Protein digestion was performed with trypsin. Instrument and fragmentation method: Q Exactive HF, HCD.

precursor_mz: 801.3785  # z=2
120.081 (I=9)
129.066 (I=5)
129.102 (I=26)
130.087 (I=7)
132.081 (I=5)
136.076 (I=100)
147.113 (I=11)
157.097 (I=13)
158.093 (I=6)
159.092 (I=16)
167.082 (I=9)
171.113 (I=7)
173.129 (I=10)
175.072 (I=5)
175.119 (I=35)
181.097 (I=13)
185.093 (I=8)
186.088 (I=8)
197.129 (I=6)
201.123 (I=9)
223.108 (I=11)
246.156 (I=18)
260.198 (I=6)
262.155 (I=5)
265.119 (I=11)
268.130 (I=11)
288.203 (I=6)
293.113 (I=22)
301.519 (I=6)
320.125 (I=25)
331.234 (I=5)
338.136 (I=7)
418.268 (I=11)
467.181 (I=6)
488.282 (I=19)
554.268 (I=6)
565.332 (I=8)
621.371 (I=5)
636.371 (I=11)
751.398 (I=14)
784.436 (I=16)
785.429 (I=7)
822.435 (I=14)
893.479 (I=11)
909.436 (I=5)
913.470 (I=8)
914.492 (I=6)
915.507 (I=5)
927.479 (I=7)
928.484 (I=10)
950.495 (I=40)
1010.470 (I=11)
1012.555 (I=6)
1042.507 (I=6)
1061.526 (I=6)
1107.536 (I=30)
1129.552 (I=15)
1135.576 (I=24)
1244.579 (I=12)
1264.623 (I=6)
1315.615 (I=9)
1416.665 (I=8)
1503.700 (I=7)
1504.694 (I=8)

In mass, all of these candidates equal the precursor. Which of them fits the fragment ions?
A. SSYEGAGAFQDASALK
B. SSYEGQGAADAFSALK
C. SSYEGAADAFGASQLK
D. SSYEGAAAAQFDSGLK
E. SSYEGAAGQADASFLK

Best fit: B

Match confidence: near certain
Peaks accounted for: y1 (147.113), y2 (260.198), y3 (331.234), y4 (418.268), y5 (565.332), y6 (636.371), y7 (751.398), y8 (822.435), y9 (893.479), y10 (950.495), y12 (1135.576), y13 (1264.623), b2 (175.072), b3 (338.136), b4 (467.181), y1-18 (129.102), y1-17 (130.087), y11-17 (1061.526), b3-18 (320.125), internal GA (129.066), internal GQ-28 (158.093), internal GQ (186.088), internal YE-28 (265.119), internal YE (293.113), imm(F) (120.081), imm(Y) (136.076)